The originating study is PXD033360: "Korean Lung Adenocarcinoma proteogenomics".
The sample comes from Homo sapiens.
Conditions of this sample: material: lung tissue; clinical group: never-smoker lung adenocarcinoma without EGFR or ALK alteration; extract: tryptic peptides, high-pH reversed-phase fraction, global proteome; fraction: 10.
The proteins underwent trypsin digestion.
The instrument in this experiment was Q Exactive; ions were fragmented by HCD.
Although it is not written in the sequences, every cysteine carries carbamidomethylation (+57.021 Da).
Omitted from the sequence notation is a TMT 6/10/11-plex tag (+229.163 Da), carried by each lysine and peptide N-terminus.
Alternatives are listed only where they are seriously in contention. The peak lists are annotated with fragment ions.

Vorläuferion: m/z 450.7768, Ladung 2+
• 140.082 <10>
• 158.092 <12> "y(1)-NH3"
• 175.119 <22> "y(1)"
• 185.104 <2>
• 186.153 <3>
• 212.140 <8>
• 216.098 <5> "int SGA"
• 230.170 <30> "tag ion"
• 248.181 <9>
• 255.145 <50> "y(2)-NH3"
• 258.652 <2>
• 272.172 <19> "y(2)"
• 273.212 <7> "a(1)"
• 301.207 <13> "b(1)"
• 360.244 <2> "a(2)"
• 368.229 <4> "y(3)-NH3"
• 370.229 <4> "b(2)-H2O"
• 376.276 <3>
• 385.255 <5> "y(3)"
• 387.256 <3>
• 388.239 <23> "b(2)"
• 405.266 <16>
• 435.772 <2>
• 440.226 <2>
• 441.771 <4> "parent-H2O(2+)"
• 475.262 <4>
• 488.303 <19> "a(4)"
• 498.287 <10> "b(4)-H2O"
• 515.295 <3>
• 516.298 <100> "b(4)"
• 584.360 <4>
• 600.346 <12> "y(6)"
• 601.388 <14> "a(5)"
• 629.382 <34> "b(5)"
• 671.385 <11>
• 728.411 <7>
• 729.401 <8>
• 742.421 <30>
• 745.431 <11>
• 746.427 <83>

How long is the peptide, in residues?
Its length is 7 residues.

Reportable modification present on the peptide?
No, nothing to report.

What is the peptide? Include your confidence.
ASGALPR (confident)